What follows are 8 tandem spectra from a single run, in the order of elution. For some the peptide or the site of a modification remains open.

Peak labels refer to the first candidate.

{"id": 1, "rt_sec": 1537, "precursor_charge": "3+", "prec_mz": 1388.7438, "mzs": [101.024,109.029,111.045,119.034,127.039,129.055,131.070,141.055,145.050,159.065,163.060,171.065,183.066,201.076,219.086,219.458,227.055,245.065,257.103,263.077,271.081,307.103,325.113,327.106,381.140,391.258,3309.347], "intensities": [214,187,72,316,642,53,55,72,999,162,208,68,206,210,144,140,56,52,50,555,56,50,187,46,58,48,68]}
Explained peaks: no ion series assigned
Peptide call: not identified
Precursor neutral mass: 4163.210 Da

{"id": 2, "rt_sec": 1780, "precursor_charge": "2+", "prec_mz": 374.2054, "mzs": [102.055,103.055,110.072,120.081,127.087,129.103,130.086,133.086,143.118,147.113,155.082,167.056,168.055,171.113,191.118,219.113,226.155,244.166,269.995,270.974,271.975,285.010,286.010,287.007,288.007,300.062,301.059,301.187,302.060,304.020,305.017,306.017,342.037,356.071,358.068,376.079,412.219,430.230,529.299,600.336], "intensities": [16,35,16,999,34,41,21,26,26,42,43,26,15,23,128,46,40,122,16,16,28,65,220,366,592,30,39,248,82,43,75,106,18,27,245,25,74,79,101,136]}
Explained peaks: 120.08 is immonium F; 129.10 is y1-H2O; 130.09 is y1-NH3; 147.11 is y1; 191.12 is a2; 219.11 is b2; 226.16 is y2-H2O; 244.17 is y2; 529.30 is y5; 600.34 is y6
Peptide call: FASPTPK
Estimated confidence: 70%
Other possibilities: other (30%)
Precursor neutral mass: 746.396 Da

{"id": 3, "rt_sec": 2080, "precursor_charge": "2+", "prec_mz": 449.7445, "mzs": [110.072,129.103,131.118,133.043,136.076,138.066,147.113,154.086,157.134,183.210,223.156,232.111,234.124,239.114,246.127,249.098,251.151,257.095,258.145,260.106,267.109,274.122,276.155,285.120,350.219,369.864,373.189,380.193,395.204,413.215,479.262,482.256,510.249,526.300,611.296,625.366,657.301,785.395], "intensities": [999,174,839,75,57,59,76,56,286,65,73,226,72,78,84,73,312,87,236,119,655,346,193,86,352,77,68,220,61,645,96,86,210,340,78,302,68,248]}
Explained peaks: 110.07 is immonium H; 129.10 is y1-H2O; 133.04 is immonium C(cam); 147.11 is y1; 223.16 is LH-CO internal; 232.11 is C[+57.0215]V-CO internal; 239.11 is HE-CO internal; 246.13 is a2; 249.10 is HE-H2O internal; 251.15 is LH internal; 258.15 is y2-H2O; 260.11 is C[+57.0215]V internal; 267.11 is HE internal; 274.12 is b2; 276.16 is y2; 350.22 is VLH internal; 373.19 is b3; 380.19 is LHE internal; 395.20 is y3-H2O; 413.22 is y3; 479.26 is VLHE internal; 510.25 is C[+57.0215]VLH internal; 526.30 is y4; 625.37 is y5; 785.40 is y6
Peptide call: LC[+57.0215]VLHEK
Estimated confidence: 98%
PTMs: carbamidomethylation on C2 | Calculated mass: 897.4742 Da | Intensity explained: 77% | Precursor neutral mass: 897.474 Da | Order not fixed by the main ion series: none

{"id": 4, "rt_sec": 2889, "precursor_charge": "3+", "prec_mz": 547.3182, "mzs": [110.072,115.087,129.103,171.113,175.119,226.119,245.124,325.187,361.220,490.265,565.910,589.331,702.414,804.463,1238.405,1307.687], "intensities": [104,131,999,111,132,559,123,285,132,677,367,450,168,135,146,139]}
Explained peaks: 175.12 is y1; 245.12 is y2-NH3; 325.19 is VPQ internal; 361.22 is y3; 490.27 is y4; 589.33 is y5; 702.41 is y6
Peptide call: KVPQVSTPTLVEVSR
Estimated confidence: 90%
PTMs: none | Calculated mass: 1638.9305 Da | Intensity explained: 42% | Precursor neutral mass: 1638.933 Da | Order not fixed by the main ion series: K1-T9, V13-S14

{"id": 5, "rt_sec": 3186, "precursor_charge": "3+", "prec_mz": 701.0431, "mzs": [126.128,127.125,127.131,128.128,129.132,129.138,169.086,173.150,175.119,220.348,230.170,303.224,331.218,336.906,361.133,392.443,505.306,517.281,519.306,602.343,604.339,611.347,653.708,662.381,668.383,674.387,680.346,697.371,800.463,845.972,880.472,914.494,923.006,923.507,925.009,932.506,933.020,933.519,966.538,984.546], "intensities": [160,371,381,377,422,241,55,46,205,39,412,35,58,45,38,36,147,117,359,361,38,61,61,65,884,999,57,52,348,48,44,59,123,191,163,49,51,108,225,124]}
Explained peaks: no ion series assigned
Peptide call: unassigned
Precursor neutral mass: 2100.107 Da

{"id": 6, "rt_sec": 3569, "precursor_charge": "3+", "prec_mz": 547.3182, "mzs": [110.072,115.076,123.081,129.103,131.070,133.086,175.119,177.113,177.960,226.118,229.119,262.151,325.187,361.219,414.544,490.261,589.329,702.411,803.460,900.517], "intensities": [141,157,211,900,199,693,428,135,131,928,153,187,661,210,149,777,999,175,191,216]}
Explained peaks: 175.12 is y1; 226.12 is PQ internal; 229.12 is VE internal; 262.15 is y2; 325.19 is VPQ internal; 361.22 is y3; 490.26 is y4; 589.33 is y5; 702.41 is y6; 803.46 is y7; 900.52 is y8
Peptide call: KVPQVSTPTLVEVSR
Estimated confidence: 99%
PTMs: none | Calculated mass: 1638.9305 Da | Intensity explained: 64% | Precursor neutral mass: 1638.933 Da | Order not fixed by the main ion series: K1-T7

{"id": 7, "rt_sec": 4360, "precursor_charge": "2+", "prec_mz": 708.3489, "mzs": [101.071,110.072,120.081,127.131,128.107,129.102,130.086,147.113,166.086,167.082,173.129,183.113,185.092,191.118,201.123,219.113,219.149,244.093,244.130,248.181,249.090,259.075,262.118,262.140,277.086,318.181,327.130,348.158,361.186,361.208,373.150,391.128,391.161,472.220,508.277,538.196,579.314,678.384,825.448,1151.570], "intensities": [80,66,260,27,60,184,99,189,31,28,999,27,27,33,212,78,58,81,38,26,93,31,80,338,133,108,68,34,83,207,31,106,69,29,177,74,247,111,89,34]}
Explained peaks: 120.08 is immonium F; 129.10 is y1-H2O; 130.09 is y1-NH3; 147.11 is y1; 173.13 is a2; 183.11 is b2-H2O; 191.12 is AF-CO internal; 201.12 is b2; 219.11 is AF internal; 244.09 is EN internal; 244.13 is y2-H2O; 249.09 is M[+15.9949]E-CO internal; 259.08 is M[+15.9949]E-H2O internal; 262.12 is NF internal; 262.14 is y2; 277.09 is M[+15.9949]E internal; 318.18 is FVA internal; 348.16 is b3; 361.19 is NFV internal; 361.21 is y3; 373.15 is ENF-H2O internal; 391.13 is M[+15.9949]EN internal; 391.16 is ENF internal; 508.28 is y4; 538.20 is M[+15.9949]ENF internal; 579.31 is y5; 678.38 is y6; 825.45 is y7; 1151.57 is y10-CH4SO
Peptide call: TVM[+15.9949]ENFVAFVDK
Estimated confidence: 99%
PTMs: oxidation on M3 | Calculated mass: 1414.6803 Da | Intensity explained: 89% | Precursor neutral mass: 1414.683 Da | Order not fixed by the main ion series: T1-V2, E4-N5

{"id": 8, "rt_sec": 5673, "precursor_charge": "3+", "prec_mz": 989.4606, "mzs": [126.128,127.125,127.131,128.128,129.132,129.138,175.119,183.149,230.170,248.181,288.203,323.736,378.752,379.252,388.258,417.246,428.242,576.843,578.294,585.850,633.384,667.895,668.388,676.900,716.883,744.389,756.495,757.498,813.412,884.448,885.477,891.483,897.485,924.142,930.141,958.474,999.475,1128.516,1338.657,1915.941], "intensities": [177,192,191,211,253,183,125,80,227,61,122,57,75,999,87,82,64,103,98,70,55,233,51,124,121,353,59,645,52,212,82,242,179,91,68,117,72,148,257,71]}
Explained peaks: no ion series assigned
Peptide call: unknown
Precursor neutral mass: 2965.360 Da

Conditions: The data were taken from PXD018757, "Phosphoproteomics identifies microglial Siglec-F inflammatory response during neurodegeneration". Material from Mus musculus was analysed. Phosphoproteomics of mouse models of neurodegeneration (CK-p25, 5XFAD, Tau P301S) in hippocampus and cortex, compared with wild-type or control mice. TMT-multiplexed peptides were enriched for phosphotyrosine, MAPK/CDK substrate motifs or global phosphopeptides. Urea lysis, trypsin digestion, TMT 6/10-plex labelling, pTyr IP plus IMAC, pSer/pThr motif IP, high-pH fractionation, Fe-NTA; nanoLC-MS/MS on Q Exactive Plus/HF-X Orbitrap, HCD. Recorded for this sample: method: TMT labelled, phosphopeptide enrichment, LC-MS/MS. Cleavage enzyme: trypsin. The spectra were recorded with HCD fragmentation.